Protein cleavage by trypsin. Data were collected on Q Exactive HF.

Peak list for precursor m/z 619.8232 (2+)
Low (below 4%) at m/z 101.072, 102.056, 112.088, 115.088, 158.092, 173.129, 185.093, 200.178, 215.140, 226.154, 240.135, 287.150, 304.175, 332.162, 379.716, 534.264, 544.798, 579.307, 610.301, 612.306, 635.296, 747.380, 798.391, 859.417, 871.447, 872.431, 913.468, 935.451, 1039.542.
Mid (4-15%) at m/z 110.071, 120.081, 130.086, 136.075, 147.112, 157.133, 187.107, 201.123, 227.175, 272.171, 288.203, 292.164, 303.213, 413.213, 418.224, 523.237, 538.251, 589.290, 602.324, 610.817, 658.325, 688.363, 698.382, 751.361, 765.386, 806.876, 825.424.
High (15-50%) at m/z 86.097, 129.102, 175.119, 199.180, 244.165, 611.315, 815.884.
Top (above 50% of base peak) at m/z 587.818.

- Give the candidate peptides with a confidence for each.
  QATLHVGDEIR 0.85; alternatively none of these 0.15

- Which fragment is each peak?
  L/I immonium at 86.097, a1 at 101.072, E immonium at 102.056, H immonium at 110.071, R-NH3 immonium at 112.088, y1-NH3 at 158.092, y1 at 175.119, y2 at 288.203, y7++ at 413.213, b5-NH3 at 534.264, y5 at 589.290, precursor-H2O++ at 610.817, precursor-NH3++ at 611.315, y6 at 688.363, y7 at 825.424, y9 at 1039.542

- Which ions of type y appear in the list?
  y1, y2, y5, y6, y7 and y9.

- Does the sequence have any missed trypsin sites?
  No missed sites.

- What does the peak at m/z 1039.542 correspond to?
  The signal at m/z 1039.542 is annotated y9: the last 9 residues (TLHVGDEIR), charge 1+.

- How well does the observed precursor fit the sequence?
  Theoretical m/z 619.8280; mass error -7.8 ppm.